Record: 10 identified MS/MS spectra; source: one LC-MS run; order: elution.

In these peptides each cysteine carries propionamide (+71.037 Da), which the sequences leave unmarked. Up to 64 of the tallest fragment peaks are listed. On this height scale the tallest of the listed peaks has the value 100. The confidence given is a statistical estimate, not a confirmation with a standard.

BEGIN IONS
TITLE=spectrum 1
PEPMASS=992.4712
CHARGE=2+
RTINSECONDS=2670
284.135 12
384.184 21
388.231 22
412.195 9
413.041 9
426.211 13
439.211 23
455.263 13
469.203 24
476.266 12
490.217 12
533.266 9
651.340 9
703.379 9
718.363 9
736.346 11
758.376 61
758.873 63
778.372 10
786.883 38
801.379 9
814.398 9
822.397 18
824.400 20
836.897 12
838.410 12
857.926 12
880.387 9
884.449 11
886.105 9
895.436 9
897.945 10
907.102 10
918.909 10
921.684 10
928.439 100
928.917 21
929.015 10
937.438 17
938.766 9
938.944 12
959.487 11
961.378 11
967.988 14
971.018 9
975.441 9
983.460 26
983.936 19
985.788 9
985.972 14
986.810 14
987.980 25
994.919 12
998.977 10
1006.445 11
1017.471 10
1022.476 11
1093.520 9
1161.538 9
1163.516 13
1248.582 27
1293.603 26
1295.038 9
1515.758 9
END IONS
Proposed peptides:
* GAPDAGPGLSNSQELDSGVGR	90%
Bond coverage: 9 of 20
Interpreted peaks:
388.231,y4
469.203,b6
703.379,y7
718.363,b9-H2O
758.376,y15++
758.873,y15++ M+1
778.372,y16-NH3++
786.883,y16++
814.398,y8-H2O
822.397,y17++
928.439,y19++
937.438,b11
983.460,prec-H2O++
1006.445,b12-H2O
1161.538,y11
1248.582,y12
1515.758,y15

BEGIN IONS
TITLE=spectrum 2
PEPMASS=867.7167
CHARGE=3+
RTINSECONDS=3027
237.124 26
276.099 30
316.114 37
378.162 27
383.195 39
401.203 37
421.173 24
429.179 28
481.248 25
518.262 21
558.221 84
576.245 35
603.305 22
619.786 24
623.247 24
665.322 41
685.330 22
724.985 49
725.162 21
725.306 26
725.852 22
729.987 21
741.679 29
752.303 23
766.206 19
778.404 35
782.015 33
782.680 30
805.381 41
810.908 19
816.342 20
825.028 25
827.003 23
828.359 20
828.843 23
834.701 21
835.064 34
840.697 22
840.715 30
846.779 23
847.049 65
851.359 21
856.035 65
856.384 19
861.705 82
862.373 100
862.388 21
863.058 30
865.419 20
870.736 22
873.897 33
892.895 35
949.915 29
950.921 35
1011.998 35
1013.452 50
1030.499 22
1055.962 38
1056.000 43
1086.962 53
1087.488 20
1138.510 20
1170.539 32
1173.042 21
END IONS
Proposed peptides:
* EEGLM[Oxidation]QNCNQMHASYLFQQDK	90%
Bond coverage: 7 of 20
Interpreted peaks:
316.114,b3
518.262,y4
558.221,b5-H2O
665.322,y5
778.404,y6
805.381,y13++
861.705,prec-H2O+++
1013.452,y16++
1086.962,y17++

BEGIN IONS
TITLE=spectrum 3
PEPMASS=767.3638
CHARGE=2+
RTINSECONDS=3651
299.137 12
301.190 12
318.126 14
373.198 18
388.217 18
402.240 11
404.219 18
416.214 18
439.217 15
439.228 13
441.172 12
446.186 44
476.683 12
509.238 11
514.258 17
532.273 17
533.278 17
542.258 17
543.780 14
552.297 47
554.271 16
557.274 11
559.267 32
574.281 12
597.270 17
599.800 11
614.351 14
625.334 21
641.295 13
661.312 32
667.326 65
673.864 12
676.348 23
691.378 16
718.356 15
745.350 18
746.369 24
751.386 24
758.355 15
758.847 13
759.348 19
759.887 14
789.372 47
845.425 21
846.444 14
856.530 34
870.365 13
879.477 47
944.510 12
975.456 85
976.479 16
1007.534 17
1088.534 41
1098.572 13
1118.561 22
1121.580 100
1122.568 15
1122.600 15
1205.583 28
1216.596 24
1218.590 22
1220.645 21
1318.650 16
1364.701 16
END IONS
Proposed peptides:
* WMQLWQEQGEAK	99%
Bond coverage: 7 of 11
Interpreted peaks:
318.126,b2
404.219,y4
446.186,b3
514.258,y5-H2O
532.273,y5
557.274,internal LWQE
559.267,b4
599.800,y10-H2O++
661.312,y6
745.350,b5
758.355,prec-H2O++
758.847,prec-NH3++
759.348,prec-NH3++ M+1
789.372,y7
975.456,y8
1088.534,y9
1216.596,y10
Apparently also in the isolation window: SQLSCVVVDDIER [z=2] - b4 416.214, y6 746.369, y8 944.510, y10 1205.583

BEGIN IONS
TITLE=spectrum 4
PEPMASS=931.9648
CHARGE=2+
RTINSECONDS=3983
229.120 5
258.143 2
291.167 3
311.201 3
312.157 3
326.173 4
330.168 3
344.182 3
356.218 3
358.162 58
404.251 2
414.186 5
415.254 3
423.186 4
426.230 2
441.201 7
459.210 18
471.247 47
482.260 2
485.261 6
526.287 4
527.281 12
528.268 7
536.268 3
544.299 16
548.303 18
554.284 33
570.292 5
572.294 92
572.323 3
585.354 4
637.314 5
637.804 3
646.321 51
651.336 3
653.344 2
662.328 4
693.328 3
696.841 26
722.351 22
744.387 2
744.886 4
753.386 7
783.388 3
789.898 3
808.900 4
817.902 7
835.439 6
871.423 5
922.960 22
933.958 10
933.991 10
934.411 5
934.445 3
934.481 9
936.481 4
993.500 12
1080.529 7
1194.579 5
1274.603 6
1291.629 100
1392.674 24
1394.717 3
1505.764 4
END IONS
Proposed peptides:
* DLELTPNSGTLCGSLSGK	99%
Bond coverage: 13 of 17
Interpreted peaks:
229.120,b2
258.143,internal GSL
291.167,y3
326.173,internal ELT-H2O
330.168,a3
344.182,internal ELT
356.218,internal LEL
358.162,b3
404.251,y4
471.247,b4
544.299,a5
548.303,y6
554.284,b5-H2O
570.292,internal PNSGTL
572.294,b5
637.314,y13-H2O++
637.804,y13-NH3++
646.321,y13++
651.336,b6-H2O
696.841,y14++
722.351,y7
744.387,y15-H2O++
744.886,y15-H2O++ M+1
753.386,y15++
783.388,b7
808.900,y16-H2O++
817.902,y16++
835.439,y8
922.960,prec-H2O++
936.481,y9
993.500,y10
1080.529,y11
1194.579,y12
1274.603,y13-NH3
1291.629,y13
1392.674,y14
1505.764,y15

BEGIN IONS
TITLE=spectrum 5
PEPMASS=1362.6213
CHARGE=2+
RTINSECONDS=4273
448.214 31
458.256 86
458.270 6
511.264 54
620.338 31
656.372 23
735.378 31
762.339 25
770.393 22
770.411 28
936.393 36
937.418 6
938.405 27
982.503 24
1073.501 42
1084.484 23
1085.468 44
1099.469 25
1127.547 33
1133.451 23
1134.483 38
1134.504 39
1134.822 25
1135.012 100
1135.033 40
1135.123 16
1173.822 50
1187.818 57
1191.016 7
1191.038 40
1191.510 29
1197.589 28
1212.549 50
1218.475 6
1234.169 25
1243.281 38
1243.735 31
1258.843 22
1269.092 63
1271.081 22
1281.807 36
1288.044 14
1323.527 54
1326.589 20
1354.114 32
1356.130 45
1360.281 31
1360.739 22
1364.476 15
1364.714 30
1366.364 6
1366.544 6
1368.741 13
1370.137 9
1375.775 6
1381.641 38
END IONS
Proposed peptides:
* STGVLPTNPEESWQVYSSAQDSEGR	90%
Bond coverage: 9 of 24
Interpreted peaks:
448.214,y4
458.256,b5
656.372,b7
762.339,y7
770.411,b8
936.393,y9
1085.468,y19++
1099.469,y10
1326.589,y12
1354.114,prec-NH3++
1381.641,b13-NH3

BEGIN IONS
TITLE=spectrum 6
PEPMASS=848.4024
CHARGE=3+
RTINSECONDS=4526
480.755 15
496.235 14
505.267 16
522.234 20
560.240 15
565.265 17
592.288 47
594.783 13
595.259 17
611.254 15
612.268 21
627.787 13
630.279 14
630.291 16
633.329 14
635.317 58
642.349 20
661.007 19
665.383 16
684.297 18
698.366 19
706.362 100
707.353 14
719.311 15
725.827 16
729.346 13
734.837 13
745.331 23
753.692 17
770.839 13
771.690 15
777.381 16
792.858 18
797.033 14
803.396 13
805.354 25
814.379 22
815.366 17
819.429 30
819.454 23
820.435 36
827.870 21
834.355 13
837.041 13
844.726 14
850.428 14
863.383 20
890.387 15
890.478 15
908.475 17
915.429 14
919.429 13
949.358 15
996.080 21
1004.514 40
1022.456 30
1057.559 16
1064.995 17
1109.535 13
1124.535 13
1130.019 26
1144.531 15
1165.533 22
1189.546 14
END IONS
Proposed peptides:
* EGMTKEECLQFTANALALAM[Oxidation]ER	90%
Bond coverage: 9 of 21
Interpreted peaks:
522.234,y4
635.317,y5
684.297,b11++
706.362,y6
725.827,b12-H2O++
734.837,b12++
805.354,b7
819.429,y7
890.478,y8
919.429,b16++
1004.514,y9
1057.559,y10-H2O

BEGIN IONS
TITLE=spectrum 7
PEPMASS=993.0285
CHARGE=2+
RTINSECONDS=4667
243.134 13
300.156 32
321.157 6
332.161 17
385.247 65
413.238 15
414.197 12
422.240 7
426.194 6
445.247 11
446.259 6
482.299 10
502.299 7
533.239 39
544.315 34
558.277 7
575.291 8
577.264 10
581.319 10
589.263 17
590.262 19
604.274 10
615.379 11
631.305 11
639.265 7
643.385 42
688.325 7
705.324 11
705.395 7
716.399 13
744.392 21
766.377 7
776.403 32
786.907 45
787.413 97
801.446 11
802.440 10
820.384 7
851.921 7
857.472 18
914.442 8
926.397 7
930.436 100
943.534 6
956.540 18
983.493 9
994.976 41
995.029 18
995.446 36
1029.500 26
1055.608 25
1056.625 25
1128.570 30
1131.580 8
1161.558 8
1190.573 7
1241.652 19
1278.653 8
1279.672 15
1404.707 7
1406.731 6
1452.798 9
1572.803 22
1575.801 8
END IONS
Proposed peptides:
* LEGIPAYIVVPQTAPDCK	99%
Bond coverage: 12 of 17
Interpreted peaks:
243.134,b2
300.156,b3
321.157,y2
332.161,internal PAY
413.238,b4
533.239,y4
544.315,internal PAYIV
581.319,b6
604.274,y5
705.324,y6
716.399,a7
744.392,b7
786.907,y14++
857.472,b8
930.436,y8
956.540,b9
1029.500,y9
1055.608,b10
1128.570,y10
1241.652,y11
1404.707,y12
1452.798,b14
1572.803,y14

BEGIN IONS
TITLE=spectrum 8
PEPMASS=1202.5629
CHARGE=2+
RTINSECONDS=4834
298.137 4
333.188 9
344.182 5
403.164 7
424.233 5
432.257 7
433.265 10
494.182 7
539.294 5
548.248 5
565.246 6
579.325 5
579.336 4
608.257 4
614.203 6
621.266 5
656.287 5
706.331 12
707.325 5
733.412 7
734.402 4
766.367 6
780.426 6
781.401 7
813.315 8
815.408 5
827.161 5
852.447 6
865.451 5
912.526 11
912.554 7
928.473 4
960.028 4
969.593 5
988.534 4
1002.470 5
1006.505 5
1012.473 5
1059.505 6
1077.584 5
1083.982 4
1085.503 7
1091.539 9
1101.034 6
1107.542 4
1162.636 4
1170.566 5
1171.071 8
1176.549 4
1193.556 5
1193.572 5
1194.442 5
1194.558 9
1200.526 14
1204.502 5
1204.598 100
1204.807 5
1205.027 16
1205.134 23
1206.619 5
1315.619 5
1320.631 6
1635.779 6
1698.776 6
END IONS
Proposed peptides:
* LCDFGVSGQLIDSM[Oxidation]ANSFVGTR	90%
Bond coverage: 6 of 21
Interpreted peaks:
333.188,y3
403.164,b3
432.257,y4
579.325,y5
1085.503,y10
1170.566,prec-CH4SO++
1171.071,prec-CH4SO++ M+1
1193.556,prec-H2O++
1200.526,y11
1204.598,b11

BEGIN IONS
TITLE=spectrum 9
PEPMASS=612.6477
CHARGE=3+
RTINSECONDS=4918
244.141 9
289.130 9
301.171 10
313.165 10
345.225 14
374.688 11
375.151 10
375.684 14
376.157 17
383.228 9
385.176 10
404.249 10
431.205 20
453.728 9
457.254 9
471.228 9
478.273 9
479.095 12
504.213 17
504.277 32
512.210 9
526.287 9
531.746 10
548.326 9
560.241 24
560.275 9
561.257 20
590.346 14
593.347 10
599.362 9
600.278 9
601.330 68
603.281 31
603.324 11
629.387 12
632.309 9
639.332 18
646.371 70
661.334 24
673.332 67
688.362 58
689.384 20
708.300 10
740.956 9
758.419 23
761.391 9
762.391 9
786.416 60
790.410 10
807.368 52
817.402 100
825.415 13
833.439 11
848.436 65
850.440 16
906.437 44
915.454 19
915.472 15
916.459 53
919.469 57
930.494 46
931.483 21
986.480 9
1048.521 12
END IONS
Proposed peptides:
* M[Oxidation]IDQVFGVLESPELSR	99%
Bond coverage: 9 of 15
Interpreted peaks:
244.141,y2-H2O
301.171,y5++
376.157,b3
504.213,b4
504.277,y4
601.330,y5
603.281,b5
688.362,y6
807.368,b7
817.402,y7
906.437,b8
930.494,y8

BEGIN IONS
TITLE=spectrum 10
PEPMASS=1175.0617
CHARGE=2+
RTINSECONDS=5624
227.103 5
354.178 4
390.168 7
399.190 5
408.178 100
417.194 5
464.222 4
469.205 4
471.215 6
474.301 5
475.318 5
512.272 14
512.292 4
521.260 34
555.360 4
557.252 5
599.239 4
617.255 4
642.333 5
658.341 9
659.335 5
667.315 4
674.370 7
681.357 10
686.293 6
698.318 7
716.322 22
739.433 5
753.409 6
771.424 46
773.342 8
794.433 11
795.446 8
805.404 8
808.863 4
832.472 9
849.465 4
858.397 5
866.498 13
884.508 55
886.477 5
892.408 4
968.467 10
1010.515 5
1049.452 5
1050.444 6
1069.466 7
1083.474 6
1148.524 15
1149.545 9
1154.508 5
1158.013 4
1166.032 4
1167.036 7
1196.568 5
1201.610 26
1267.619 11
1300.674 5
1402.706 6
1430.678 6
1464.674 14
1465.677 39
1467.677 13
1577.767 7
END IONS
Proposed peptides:
* EGQGSSAVGFEVPQQDVILPEY	90%
Bond coverage: 7 of 21
Interpreted peaks:
354.178,internal PQQ
390.168,y3-H2O
408.178,y3
469.205,internal PQQD
521.260,y4
599.239,b7-H2O
617.255,b7
681.357,internal PQQDVI
698.318,b8-H2O
716.322,b8
773.342,b9
1049.452,b11
1148.524,b12
1201.610,y10
1300.674,y11
Apparently also in the isolation window: DLTSIQLLPSGEM[Oxidation]DPNFISVR [z=2] - y4 474.301, b6 658.341, b7 771.424, y7 832.472, b8 884.508, y13 1464.674, y14 1577.767

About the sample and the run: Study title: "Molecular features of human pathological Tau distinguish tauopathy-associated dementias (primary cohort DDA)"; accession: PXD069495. The sample derives from Homo sapiens. Sample details: material: cerebral cortex; clinical group: chronic traumatic encephalopathy; extract: sarkosyl-insoluble fraction. The proteins underwent trypsin digestion. Run on timsTOF Pro.